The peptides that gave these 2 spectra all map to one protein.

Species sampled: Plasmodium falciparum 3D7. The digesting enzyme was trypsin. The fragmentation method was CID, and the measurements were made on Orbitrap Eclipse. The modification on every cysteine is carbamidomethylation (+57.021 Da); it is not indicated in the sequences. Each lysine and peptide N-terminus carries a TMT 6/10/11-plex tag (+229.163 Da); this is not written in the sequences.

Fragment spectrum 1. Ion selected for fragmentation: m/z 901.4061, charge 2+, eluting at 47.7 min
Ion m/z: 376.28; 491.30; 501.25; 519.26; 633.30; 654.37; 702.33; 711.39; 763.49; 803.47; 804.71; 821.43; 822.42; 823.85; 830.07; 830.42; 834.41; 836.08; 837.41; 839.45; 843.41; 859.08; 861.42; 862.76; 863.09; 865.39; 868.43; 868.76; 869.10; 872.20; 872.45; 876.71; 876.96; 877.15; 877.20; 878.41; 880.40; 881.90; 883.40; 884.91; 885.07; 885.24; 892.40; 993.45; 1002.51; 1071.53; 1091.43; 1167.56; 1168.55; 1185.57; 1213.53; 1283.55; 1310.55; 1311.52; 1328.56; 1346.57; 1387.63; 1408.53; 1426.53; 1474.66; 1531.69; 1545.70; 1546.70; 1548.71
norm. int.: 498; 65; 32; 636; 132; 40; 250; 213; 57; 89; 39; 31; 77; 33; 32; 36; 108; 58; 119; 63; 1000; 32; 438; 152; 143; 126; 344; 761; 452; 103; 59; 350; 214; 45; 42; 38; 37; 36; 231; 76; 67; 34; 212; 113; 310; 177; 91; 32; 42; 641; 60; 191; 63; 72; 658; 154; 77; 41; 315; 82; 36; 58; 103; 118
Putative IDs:
1) SSDNS[Phospho]YQGYDK: 99%
Matched peaks: 376.28 [y1]; 491.30 [y2]; 501.25 [b3-H2O]; 519.26 [b3]; 633.30 [b4]; 654.37 [y3]; 702.33 [b5-H3PO4]; 711.39 [y4]; 821.43 [y5-H2O]; 822.42 [y5-NH3]; 839.45 [y5]; 865.39 [b6-H3PO4]; 892.40 [p-H2O²⁺]; 993.45 [b7-H3PO4]; 1002.51 [y6]; 1071.53 [y7-H3PO4]; 1091.43 [b7]; 1185.57 [y8-H3PO4]; 1213.53 [b9-H3PO4]; 1283.55 [y8]; 1311.52 [b9]; 1328.56 [b10-H3PO4]; 1387.63 [y10-H3PO4]; 1408.53 [b10-H2O]; 1426.53 [b10]

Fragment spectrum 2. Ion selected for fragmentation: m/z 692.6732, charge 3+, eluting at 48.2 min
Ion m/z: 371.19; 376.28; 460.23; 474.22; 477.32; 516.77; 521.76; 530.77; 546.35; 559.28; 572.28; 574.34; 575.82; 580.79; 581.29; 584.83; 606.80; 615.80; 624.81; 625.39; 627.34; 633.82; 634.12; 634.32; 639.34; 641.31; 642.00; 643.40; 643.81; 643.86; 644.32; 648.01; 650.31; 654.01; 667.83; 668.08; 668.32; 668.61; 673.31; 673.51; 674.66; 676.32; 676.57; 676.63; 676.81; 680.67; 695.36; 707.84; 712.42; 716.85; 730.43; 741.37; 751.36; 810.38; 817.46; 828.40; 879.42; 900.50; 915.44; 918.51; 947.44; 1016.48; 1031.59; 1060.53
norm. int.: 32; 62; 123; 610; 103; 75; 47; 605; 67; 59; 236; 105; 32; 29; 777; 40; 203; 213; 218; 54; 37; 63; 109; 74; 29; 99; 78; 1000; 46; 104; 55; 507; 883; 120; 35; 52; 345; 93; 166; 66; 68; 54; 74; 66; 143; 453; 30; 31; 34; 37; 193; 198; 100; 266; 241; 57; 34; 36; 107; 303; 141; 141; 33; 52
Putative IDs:
1) SNTYDHLTSSPS[Phospho]TK: 95%
Matched peaks: 371.19 [y4²⁺]; 376.28 [y1]; 474.22 [b6²⁺]; 477.32 [y2]; 521.76 [b7-H2O²⁺]; 530.77 [b7²⁺]; 546.35 [y3-H3PO4]; 572.28 [b8-H2O²⁺]; 581.29 [b8²⁺]; 584.83 [y9-H3PO4²⁺]; 615.80 [b9-H2O²⁺]; 624.81 [b9²⁺]; 633.82 [y9²⁺]; 634.32 [y9²⁺+i]; 643.40 [y4-H3PO4]; 644.32 [y3]; 668.32 [b10²⁺]; 695.36 [b4]; 707.84 [b11-H2O²⁺]; 716.85 [b11²⁺]; 730.43 [y5-H3PO4]; 741.37 [y4]; 751.36 [b12-H3PO4²⁺]; 810.38 [b5]; 817.46 [y6-H3PO4]; 828.40 [y5]; 915.44 [y6]; 918.51 [y7-H3PO4]; 947.44 [b6]; 1016.48 [y7]; 1031.59 [y8-H3PO4]; 1060.53 [b7]

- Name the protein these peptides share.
  Uncharacterized protein (PF3D7_0704300, A0A143ZVW7).